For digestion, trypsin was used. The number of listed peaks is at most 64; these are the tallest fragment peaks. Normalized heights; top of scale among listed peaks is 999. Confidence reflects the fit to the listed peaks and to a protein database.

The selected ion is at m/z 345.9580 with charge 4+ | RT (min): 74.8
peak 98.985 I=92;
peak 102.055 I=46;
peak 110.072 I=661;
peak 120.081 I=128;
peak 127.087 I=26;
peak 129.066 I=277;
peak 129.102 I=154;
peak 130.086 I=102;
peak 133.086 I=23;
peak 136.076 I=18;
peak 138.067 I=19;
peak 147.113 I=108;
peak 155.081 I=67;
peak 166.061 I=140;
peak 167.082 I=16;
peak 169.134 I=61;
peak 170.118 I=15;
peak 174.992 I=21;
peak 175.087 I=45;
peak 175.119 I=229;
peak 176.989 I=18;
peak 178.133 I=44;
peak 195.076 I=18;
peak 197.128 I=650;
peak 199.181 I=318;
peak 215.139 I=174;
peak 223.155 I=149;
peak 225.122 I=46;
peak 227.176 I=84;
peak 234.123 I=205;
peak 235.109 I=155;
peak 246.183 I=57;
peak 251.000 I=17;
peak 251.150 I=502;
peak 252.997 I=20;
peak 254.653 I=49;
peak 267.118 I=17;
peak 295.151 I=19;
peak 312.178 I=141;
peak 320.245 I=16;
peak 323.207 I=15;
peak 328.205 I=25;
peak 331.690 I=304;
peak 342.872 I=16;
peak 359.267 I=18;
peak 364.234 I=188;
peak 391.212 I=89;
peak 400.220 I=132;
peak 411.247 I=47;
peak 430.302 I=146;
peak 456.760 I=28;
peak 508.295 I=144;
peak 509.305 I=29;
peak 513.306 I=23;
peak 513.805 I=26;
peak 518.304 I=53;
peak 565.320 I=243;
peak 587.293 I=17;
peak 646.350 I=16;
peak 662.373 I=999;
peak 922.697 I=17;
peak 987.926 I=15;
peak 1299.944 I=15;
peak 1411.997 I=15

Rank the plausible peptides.
EIIILHPGPVHR
Match confidence: confident, 99%

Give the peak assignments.
175.119 (y1), 312.178 (y2), 411.247 (y3), 508.295 (y4), 254.653 (y4(2+)), 565.320 (y5), 662.373 (y6), 331.690 (y6(2+)), 400.220 (y7(2+)), 456.760 (y8(2+)), 513.306 (y9(2+)), 295.151 (y2-NH3), 225.122 (b2-H2O), 102.055 (a1), 215.139 (a2), 127.087 (internal PG-CO), 155.081 (internal PG), 169.134 (internal PV-CO), 197.128 (internal PV), 199.181 (internal II-CO), 223.155 (internal LH-CO), 227.176 (internal II), 251.150 (internal LH), 364.234 (internal ILH), 110.072 (H immonium), 513.805 (y9(2+) M+1)

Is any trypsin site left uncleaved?
Missed sites: 0.